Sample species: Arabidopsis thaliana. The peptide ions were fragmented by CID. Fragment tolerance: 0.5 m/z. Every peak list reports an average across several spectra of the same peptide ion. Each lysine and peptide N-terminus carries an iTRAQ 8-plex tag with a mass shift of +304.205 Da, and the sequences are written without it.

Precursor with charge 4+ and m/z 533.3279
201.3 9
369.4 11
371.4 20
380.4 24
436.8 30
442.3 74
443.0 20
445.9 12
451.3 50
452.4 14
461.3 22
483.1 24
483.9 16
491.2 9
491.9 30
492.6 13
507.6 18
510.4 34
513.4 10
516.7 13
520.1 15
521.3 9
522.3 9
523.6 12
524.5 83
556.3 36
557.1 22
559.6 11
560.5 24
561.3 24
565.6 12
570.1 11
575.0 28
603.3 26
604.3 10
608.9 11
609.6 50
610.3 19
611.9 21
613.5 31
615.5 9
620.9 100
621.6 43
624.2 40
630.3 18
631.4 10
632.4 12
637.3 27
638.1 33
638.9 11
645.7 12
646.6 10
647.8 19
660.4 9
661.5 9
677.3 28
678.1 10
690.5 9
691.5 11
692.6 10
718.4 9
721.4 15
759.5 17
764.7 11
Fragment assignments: 620.9 (y5 2+); 442.3 (y2 2+); 451.3 (y1); 624.2 (b10 2+); 510.4 (b8 2+); 436.8 (b7-H2O 2+); 491.9 (y3 2+); 575.0 (b9 2+); 677.3 (y6 2+); 603.3 (b4); 461.3 (b2); 452.4 (y1 iso1); 445.9 (b7 2+); 764.7 (y8 2+); 604.3 (b4 iso1); 690.5 (b5)
Interpretation: GVAASSLEEVKK, probability 99%
Molecular formula: C73[13C]21H164N23[15N]3O28; Explained intensity: 37%; Order not shown by the fragments: G1-V2